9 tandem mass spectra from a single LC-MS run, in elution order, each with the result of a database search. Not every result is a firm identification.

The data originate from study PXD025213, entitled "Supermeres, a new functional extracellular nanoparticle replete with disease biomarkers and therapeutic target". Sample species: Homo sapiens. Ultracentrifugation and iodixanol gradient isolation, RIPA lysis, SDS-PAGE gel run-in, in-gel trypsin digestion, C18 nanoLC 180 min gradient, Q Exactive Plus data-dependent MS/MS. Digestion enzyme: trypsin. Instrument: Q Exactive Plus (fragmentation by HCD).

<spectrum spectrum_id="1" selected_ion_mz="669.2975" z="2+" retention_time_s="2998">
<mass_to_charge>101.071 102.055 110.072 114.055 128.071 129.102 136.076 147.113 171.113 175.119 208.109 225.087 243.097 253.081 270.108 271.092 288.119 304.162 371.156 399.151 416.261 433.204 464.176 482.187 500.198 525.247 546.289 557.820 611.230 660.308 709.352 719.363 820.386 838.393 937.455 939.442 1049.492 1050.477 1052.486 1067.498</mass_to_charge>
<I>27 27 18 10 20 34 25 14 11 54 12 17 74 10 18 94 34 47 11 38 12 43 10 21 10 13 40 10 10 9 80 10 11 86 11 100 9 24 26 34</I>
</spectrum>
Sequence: [Delta:H(2)C(2)]-EDQTEYLEER
Posterior probability: 0.90
Close rivals: -
Error: +1.6 ppm | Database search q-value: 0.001 | Order not fixed by the main ion series: E1-D2
Fragment ions: 175.119 (y1+); 304.162 (y2+); 433.204 (y3+); 546.289 (y4+); 709.352 (y5+); 838.393 (y6+); 939.442 (y7+); 1067.498 (y8+); 271.092 (b2+); 399.151 (b3+); 500.198 (b4+); 820.386 (y6-H2O+); 1049.492 (y8-H2O+); 1050.477 (y8-NH3+); 525.247 (y8-H2O++); 253.081 (b2-H2O+); 482.187 (b4-H2O+); 611.230 (b5-H2O+); 128.071 (a1+); 243.097 (a2+); 371.156 (a3+); 101.071 (imm Q); 102.055 (imm E); 136.076 (imm Y)

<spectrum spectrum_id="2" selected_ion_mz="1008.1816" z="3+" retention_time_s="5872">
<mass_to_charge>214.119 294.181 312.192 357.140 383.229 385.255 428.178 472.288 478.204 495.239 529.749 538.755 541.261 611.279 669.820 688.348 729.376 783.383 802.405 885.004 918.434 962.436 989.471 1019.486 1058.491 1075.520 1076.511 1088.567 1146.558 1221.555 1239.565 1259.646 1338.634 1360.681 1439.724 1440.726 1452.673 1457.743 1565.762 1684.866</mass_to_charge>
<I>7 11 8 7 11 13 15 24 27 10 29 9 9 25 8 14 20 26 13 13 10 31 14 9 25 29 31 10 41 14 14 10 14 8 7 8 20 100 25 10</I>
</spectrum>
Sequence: [Delta:H(2)C(2)]-ADHQPLTEASYVNLPTIALC[Carbamidomethyl]NTDSPLR
Posterior probability: 0.70
Close rivals: -
Fragment ions: 385.255 (y3+); 472.288 (y4+); 802.405 (y7+); 962.436 (y8+); 1075.520 (y9+); 1146.558 (y10+); 1259.646 (y11+); 1360.681 (y12+); 1457.743 (y13+); 729.376 (y13++); 1684.866 (y15+); 478.204 (b4+); 688.348 (b6+); 918.434 (b8+); 989.471 (b9+); 495.239 (b9++); 1076.511 (b10+); 538.755 (b10++); 1239.565 (b11+); 1338.634 (b12+); 669.820 (b12++); 1452.673 (b13+); 1565.762 (b14+); 783.383 (b14++); 1439.724 (y13-H2O+); 1440.726 (y13-NH3+); 1058.491 (b10-H2O+); 529.749 (b10-H2O++); 1221.555 (b11-H2O+); 611.279 (b11-H2O++); 214.119 (internal VN); 294.181 (internal PLT-H2O); 312.192 (internal PLT); 383.229 (internal PTIA)

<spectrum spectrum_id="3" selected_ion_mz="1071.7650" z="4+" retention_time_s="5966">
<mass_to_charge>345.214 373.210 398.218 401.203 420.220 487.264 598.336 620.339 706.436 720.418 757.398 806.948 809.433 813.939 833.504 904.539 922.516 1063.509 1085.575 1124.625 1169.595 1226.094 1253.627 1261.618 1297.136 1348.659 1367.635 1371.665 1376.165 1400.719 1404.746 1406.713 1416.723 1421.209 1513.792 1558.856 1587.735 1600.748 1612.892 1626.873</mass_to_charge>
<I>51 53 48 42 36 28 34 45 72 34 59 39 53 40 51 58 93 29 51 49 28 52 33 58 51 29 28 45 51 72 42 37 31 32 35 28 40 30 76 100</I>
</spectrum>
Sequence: IHFISPNIYC[Carbamidomethyl]C[Carbamidomethyl]GAGTAADTDM[Dioxidation]TTQLISSNLELHSLSTGR
Posterior probability: 0.35
Close rivals: -
Fragment ions: 420.220 (y4+); 620.339 (y6+); 757.398 (y7+); 1400.719 (y13+); 1513.792 (y14+); 1626.873 (y15+); 813.939 (y15++); 1226.094 (y22++); 1261.618 (y23++); 1297.136 (y24++); 1376.165 (y26++); 398.218 (b3+); 598.336 (b5+); 809.433 (b7+); 922.516 (b8+); 1085.575 (b9+); 1367.635 (y26-NH3++)

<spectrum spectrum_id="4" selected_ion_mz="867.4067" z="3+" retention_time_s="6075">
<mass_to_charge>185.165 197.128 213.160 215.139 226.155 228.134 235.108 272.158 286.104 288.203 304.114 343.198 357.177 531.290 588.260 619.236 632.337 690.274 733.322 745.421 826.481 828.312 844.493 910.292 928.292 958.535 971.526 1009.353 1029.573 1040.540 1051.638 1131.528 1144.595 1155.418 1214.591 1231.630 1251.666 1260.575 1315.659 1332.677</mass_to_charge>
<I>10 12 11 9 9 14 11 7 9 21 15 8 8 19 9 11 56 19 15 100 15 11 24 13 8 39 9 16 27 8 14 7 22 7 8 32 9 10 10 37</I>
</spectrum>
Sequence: LNEDM[Oxidation]AC[Trioxidation]SVAGITSDANVLTNELR
Posterior probability: 0.85
Close rivals: -
Error: +9.3 ppm | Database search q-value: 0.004 | Taxon: Homo sapiens | Order not fixed by the main ion series: L1-N2, D4-M5, C7-S8, V9-G11, N21-E22, L23-R24
Fragment ions: 288.203 (y2+); 531.290 (y4+); 632.337 (y5+); 745.421 (y6+); 844.493 (y7+); 958.535 (y8+); 1029.573 (y9+); 1144.595 (y10+); 1231.630 (y11+); 1332.677 (y12+); 228.134 (b2+); 357.177 (b3+); 619.236 (b5+); 690.274 (b6+); 928.292 (b8+); 1155.418 (b11+); 826.481 (y7-H2O+); 1214.591 (y11-NH3+); 1315.659 (y12-NH3+); 910.292 (b8-H2O+); 1009.353 (b9-H2O+); 185.165 (internal VL-CO); 197.128 (internal IT-H2O); 213.160 (internal VL); 215.139 (internal IT); 286.104 (internal TSD-H2O); 304.114 (internal TSD); 343.198 (internal AGIT)

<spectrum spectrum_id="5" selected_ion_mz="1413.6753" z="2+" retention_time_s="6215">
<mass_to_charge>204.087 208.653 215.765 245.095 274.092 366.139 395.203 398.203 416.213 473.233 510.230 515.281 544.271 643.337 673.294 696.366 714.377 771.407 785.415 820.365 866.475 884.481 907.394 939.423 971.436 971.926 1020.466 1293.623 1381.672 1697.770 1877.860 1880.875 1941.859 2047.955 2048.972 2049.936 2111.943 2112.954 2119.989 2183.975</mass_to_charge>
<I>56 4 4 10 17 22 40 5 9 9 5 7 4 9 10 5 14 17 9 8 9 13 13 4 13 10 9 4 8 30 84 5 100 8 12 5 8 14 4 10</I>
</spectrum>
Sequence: AVSTGVQAGIPM[Oxidation]PC[Carbamidomethyl]FTTALSFYDGYR isolated at M+1
Posterior probability: 0.99
Close rivals: -
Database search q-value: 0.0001 | Taxon: Homo sapiens | Order not fixed by the main ion series: A1-G5, P11-M12, P13-F15, T16-A18, G24-R26
Fragment ions: 395.203 (y3+); 510.230 (y4+); 673.294 (y5+); 820.365 (y6+); 907.394 (y7+); 1020.466 (y8+); 1293.623 (y11+); 1697.770 (y14+); 1941.859 (y16+); 971.436 (y16++); 2111.943 (y18+); 416.213 (b5+); 515.281 (b6+); 643.337 (b7+); 714.377 (b8+); 771.407 (b9+); 884.481 (b10+); 1877.860 (y16-CH4SO+); 939.423 (y16-CH4SO++); 2047.955 (y18-CH4SO+); 398.203 (b5-H2O+); 696.366 (b8-H2O+); 866.475 (b10-H2O+); 245.095 (internal PM[Oxidation]); 2048.972 (y18-CH4SO+ 13C); 2112.954 (y18+ 13C)

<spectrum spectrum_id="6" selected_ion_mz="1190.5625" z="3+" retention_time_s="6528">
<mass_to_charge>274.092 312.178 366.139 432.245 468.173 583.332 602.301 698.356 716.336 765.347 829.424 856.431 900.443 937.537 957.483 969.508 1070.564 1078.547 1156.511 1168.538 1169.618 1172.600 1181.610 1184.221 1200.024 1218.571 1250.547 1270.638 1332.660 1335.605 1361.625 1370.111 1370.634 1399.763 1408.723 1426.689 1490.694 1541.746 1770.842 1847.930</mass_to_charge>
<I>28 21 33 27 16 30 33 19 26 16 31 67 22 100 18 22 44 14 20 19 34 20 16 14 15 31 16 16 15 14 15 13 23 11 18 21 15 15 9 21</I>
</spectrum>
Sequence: TYSHLNIAGLVGSIDNDFC[Carbamidomethyl]GTDM[Oxidation]TIGTDSALHR isolated at M+2
Posterior probability: 0.90
Close rivals: -
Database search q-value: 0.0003 | Taxon: Homo sapiens | Order not fixed by the main ion series: T1-L5, G12-D17, F18-C19, G20-T24, G26-T27, S29-L31, H32-R33
Fragment ions: 312.178 (y2+); 583.332 (y5+); 698.356 (y6+); 856.431 (y8+); 969.508 (y9+); 1490.694 (y14+); 1200.024 (y22++); 1370.111 (y26++); 1426.689 (y27++); 602.301 (b5+); 716.336 (b6+); 829.424 (b7+); 900.443 (b8+); 957.483 (b9+); 1070.564 (b10+); 1169.618 (b11+); 1770.842 (b17+); 1361.625 (y26-NH3++); 1184.221 (prec-NH3+++)

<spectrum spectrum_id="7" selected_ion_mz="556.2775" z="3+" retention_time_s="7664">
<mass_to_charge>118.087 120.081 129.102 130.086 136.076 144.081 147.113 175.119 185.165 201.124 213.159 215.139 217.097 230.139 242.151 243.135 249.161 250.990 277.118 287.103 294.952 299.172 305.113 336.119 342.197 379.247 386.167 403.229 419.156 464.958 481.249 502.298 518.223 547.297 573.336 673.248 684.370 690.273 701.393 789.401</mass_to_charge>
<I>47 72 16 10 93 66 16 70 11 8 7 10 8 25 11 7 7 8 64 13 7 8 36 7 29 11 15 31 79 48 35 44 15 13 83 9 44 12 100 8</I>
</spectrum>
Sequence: [Acetyl]-DFNVGDYIQAVLDR
Posterior probability: 0.85
Close rivals: -
Error: +6.5 ppm | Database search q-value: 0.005 | Taxon: Homo sapiens | Order not fixed by the main ion series: D1-F2, G5-D6, Y7-I8, L12-D13
Fragment ions: 175.119 (y1+); 403.229 (y3+); 502.298 (y4+); 573.336 (y5+); 701.393 (y6+); 305.113 (b2+); 419.156 (b3+); 518.223 (b4+); 690.273 (b6+); 684.370 (y6-NH3+); 342.197 (y6-H2O++); 287.103 (b2-H2O+); 673.248 (b6-NH3+); 277.118 (a2+); 185.165 (internal VL-CO); 213.159 (internal VL); 242.151 (internal IQ); 299.172 (internal QAV); 336.119 (internal GDY); 386.167 (internal NVGD); 120.081 (imm F); 136.076 (imm Y)

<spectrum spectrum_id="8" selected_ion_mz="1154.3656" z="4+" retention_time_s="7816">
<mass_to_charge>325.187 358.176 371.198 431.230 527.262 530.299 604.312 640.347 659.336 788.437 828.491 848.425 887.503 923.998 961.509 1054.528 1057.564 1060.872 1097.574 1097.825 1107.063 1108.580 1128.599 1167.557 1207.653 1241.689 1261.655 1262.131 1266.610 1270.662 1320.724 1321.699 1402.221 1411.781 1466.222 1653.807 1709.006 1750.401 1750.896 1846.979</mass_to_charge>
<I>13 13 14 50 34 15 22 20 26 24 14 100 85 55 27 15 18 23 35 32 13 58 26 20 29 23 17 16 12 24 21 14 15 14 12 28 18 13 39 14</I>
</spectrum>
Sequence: NIPPYFVALVPQEEELDDQKIQVTPPGFQLVFLPFADDKR isolated at M+1
Posterior probability: 0.75
Close rivals: -
Fragment ions: 604.312 (y5+); 848.425 (y7+); 961.509 (y8+); 1108.580 (y9+); 1207.653 (y10+); 1320.724 (y11+); 1846.979 (y16+); 923.998 (y16++); 1750.401 (y30++); 1261.655 (y33+++); 325.187 (b3+); 1321.699 (y23-NH3++); 358.176 (internal PPY); 527.262 (internal PPGFQ); 640.347 (internal PPGFQL); 1750.896 (y30++ 13C)

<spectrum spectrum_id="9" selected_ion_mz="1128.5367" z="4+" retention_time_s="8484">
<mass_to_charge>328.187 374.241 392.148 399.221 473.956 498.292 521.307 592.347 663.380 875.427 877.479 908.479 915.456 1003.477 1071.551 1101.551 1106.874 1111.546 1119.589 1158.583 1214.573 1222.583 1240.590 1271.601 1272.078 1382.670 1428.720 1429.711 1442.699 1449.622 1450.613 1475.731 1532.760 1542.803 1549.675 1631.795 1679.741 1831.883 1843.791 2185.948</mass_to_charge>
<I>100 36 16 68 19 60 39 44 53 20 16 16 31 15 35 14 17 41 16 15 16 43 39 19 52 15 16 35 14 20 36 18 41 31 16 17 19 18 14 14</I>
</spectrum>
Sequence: LQIQC[Carbamidomethyl]VVEDDKVGTDMLEEQITAFEDYVQ[Deamidated]SM[Oxidation]DVAAFNKI isolated at M+2
Posterior probability: 0.50
Close rivals: -
Fragment ions: 374.241 (y3+); 521.307 (y4+); 592.347 (y5+); 663.380 (y6+); 877.479 (y8+); 1111.546 (y10+); 1240.590 (y11+); 1831.883 (b16+); 1222.583 (b21++); 328.187 (internal VVE); 392.148 (internal FED)